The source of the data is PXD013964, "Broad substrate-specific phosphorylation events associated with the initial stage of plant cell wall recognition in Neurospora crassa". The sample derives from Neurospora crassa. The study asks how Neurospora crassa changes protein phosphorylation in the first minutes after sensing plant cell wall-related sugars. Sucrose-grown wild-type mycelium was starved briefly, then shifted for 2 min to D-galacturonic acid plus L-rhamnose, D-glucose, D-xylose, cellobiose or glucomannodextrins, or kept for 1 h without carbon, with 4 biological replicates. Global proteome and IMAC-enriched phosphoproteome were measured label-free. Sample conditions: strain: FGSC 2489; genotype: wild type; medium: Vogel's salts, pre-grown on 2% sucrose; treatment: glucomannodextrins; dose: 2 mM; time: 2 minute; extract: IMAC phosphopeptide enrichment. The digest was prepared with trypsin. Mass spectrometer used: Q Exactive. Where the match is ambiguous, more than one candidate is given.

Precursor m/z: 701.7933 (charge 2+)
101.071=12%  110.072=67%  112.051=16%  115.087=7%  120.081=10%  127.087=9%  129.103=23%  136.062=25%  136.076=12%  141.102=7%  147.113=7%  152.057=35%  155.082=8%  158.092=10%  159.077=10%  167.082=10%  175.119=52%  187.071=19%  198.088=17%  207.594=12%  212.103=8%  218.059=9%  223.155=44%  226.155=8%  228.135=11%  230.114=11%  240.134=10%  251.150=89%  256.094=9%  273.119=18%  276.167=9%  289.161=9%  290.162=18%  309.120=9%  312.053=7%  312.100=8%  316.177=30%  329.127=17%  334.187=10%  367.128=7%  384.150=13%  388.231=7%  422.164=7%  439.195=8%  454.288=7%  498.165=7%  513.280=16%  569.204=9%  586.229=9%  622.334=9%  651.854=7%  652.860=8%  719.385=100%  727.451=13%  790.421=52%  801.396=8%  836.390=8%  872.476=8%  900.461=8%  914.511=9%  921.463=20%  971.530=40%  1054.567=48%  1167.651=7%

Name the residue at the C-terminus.
R, arginine.

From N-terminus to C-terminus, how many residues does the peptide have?
The peptide has 12 residues.

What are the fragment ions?
719.385 y6, 175.119 y1, 790.421 y7, 921.463 y8, 187.071 b2, 384.150 b4-H3PO4, 101.071 imm(Q), 120.081 imm(F), 158.092 y1-NH3, 159.077 a2, 289.161 y2, 256.094 b3-H3PO4, 586.229 b6-H3PO4, 622.334 y5, 388.231 y3

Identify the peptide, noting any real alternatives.
GES[Phospho]QMAPSFVNR
Reliability: 0.99

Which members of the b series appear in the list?
b2.

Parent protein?
PUM-HD domain-containing protein (NCU16560, V5IR29), residues 12 to 23.

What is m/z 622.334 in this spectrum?
The signal at m/z 622.334 is annotated y5: the last 5 residues (SFVNR), charge 1+.

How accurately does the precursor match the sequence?
The mass error is -2.0 ppm, as the calculated m/z is 701.7947.